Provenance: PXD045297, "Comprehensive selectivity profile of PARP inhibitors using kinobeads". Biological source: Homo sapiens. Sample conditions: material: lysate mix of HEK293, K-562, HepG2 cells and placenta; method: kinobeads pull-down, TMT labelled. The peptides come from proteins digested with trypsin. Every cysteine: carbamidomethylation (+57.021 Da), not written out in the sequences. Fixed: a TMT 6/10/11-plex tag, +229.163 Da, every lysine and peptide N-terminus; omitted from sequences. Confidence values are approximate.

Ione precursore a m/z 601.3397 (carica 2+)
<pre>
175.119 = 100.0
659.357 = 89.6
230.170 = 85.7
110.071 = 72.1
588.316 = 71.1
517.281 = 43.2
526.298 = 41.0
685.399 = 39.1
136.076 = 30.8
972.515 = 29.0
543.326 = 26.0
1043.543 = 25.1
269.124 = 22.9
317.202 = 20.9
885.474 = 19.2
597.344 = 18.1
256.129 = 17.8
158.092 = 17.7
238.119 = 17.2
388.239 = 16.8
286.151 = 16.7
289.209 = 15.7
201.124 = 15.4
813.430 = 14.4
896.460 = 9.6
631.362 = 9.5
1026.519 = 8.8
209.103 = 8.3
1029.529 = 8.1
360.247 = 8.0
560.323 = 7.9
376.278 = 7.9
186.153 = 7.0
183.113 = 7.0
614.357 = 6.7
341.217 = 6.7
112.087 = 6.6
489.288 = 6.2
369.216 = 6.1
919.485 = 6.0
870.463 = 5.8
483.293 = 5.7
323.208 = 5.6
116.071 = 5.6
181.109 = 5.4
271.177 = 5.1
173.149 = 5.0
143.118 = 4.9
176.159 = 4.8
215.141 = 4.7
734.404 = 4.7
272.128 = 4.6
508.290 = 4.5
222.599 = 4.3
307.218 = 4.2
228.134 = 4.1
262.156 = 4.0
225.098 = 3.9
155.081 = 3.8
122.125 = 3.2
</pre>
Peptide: SAEAAPGTIR [0.99]
PTMs: only the fixed ones
Theoretical neutral mass: 1200.6665 Da
Error: -1.4 ppm
Matched intensity: 65%
Bond coverage: 7 of 9
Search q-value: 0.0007
Protein: Nucleoside diphosphate kinase, mitochondrial (NME4, O00746)
Position in protein: 129-138
Cleavage: one end was not made by the enzyme
Stretches of unproven order: P6-G7, T8-I9
Assigned peaks:
ion	m/z
imm. R-17	112.087
internal PG	155.081
y1-17	158.092
y1	175.119
tag ion	230.170
internal PGT-18	238.119
internal PGT	256.129
y2-17	271.177
a1	289.209
b1	317.202
a2	360.247
b2	388.239
a3	489.288
b3	517.281
y5-17	526.298
y5	543.326
a4	560.323
b4	588.316
y6	614.357
a5	631.362
b5	659.357
y7	685.399
b7	813.430
y9	885.474
b8-18	896.460